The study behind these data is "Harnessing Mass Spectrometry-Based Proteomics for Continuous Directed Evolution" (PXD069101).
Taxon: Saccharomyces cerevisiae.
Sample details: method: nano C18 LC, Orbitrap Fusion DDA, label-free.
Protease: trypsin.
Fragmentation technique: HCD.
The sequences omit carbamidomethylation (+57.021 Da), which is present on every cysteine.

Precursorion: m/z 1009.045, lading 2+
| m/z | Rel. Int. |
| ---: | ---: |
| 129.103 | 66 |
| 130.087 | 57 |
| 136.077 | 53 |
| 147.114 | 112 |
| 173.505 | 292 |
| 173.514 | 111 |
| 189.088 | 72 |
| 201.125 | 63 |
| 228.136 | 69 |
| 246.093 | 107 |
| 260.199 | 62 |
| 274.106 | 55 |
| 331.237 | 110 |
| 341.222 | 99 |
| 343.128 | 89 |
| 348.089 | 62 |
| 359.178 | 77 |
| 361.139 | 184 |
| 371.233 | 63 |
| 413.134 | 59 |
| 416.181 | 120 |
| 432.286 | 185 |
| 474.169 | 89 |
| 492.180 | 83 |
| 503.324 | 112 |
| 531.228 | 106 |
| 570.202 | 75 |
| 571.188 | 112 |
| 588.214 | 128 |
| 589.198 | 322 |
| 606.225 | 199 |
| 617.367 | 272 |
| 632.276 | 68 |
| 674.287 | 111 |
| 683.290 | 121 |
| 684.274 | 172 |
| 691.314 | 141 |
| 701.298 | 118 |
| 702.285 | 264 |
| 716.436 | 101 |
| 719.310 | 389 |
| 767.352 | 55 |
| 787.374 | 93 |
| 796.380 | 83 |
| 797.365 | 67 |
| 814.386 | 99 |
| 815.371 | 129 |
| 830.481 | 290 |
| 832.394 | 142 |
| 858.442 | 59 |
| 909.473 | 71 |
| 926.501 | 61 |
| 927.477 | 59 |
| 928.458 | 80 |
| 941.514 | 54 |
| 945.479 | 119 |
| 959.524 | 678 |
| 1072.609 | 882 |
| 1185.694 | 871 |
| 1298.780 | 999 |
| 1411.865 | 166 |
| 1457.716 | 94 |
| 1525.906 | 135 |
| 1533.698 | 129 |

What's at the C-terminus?
K, lysine.

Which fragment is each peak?
y1 +K: 147.114
y2 +I: 260.199
y3 +A: 331.237
y4 +T: 432.286
y5 +A: 503.324
y6 +N: 617.367
y7 +V: 716.436
y8 +N: 830.481
y9 +E: 959.524
y10 +L: 1072.609
y11 +L: 1185.694
y12 +L: 1298.780
y13 +I: 1411.865
y14 +N: 1525.906
b2 +ST: 189.088
b4 +GD: 361.139
b5 +M: 492.180
b6 +N: 606.225
b7 +I: 719.310
b8 +L: 832.394
b9 +L: 945.479
y1-H2O: 129.103
y1-NH3: 130.087
y9-H2O: 941.514
b4-H2O: 343.128
b5-H2O: 474.169
b6-H2O: 588.214
b6-NH3: 589.198
b7-H2O: 701.298
b7-NH3: 702.285
b8-H2O: 814.386
b8-NH3: 815.371
b9-H2O: 927.477
b9-NH3: 928.458
a7: 691.314
NI internal: 228.136
MN internal: 246.093
TGD internal: 274.106
NIL internal: 341.222
MNI internal: 359.178

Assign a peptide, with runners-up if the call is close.
1) STGDMNILLLENVNATAIK - firm

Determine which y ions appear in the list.
y1, y2, y3, y4, y5, y6, y7, y8, y9, y10, y11, y12, y13 and y14.

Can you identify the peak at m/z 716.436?
The ion y7 accounts for m/z 716.436: the last 7 residues (VNATAIK), charge 1+.